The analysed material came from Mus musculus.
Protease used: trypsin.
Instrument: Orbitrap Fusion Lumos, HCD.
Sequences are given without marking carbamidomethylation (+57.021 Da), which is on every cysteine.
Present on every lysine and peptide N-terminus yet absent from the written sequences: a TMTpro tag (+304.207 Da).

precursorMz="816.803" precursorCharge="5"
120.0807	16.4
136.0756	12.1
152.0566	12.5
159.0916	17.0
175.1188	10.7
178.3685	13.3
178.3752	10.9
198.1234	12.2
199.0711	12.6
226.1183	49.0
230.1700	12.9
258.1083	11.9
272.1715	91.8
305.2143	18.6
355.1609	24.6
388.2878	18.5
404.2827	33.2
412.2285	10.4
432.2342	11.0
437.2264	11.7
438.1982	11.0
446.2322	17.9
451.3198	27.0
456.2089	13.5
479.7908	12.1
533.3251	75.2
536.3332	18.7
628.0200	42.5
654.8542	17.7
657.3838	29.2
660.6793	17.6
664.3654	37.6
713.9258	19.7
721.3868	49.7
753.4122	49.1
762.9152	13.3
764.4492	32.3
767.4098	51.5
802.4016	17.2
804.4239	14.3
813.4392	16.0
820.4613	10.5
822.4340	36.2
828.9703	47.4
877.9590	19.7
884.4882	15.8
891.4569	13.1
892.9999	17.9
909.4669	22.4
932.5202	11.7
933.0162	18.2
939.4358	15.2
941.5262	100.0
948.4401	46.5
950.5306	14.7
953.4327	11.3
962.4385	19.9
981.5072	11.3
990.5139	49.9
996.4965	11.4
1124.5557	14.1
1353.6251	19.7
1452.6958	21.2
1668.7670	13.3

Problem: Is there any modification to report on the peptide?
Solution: Yes, this peptide carries oxidation on M13 and phosphorylation on S28.

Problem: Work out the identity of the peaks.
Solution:
175.1188,y1 +R
272.1715,y2 +P
762.9152,y10^2+
813.4392,y11^2+ +T
877.9590,y12^2+ +E
990.5139,y14^2+ +PQ
660.6793,y14^3+
404.2827,b1 +V
533.3251,b2 +E
664.3654,b3 +M
721.3868,b4 +G
822.4340,b5 +T
909.4669,b6 +S
996.4965,b7 +S
1124.5557,b8 +Q
1353.6251,b10 +ND
1452.6958,b11 +V
412.2285,y4-H3PO4
479.7908,y6-H3PO4^2+
536.3332,y7-H3PO4^2+
657.3838,y9-H3PO4^2+
713.9258,y10-H3PO4^2+
764.4492,y11-H3PO4^2+
828.9703,y12-H3PO4^2+
892.9999,y13-H3PO4^2+
941.5262,y14-H3PO4^2+
981.5072,y14-H2O^2+
804.4239,b5-H2O
891.4569,b6-H2O
198.1234,int. PQ-CO
226.1183,int. PQ
258.1083,int. QE
355.1609,int. PQE
456.2089,int. PQET
159.0916,imm(W)
305.2143,cleaved tag

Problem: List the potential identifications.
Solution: VEMGTSSQNDVDM[+15.9949]SWIPQETLNQINKAS[+79.9663]PR
Chance of being right: 98%
Alternatives: n/a

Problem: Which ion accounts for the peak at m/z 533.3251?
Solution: Ion b2 is the peak at m/z 533.3251: the first 2 residues (VE), charge 1+.

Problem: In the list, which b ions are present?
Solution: b1, b2, b3, b4, b5, b6, b7, b8, b10 and b11.

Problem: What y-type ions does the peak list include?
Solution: y1, y2, y10, y11, y12 and y14.

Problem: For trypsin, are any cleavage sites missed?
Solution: 1 left uncut: after K26.